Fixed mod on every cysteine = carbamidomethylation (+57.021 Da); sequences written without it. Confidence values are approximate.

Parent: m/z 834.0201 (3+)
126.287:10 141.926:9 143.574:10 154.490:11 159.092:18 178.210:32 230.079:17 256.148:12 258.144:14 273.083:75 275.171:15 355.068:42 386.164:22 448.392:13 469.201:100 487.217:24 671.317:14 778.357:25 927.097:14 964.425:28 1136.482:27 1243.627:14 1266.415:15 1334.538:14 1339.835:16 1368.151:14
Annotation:
275.171: y2 +QK
778.357: y7
964.425: y9 +GE
1136.482: y11 +GD
273.083: b2 +(carb)-DN
386.164: b3 +L
487.217: b4 +T
258.144: y2-NH3
469.201: b4-H2O
230.079: int(GDG)
159.092: imm W
Proposed sequence: (carb)-DNLTLWTSDM(ox)QGDGESGETEQK (30%) or (carb)-DNLTLW(ox)TSDMQGDGESGETEQK (10%)

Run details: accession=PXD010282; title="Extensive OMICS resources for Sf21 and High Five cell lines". Organisms in this study: Spodoptera frugiperda and Trichoplusia ni. Recorded for this sample: strain: High Five; material: cells; extract: tryptic peptides, high pH reversed-phase prefractionated; method: MaxQuant Andromeda peak list, HCD FTMS. Protease used: trypsin. Processing: isotope clusters collapsed and converted to charge 1; other peaks left as measured.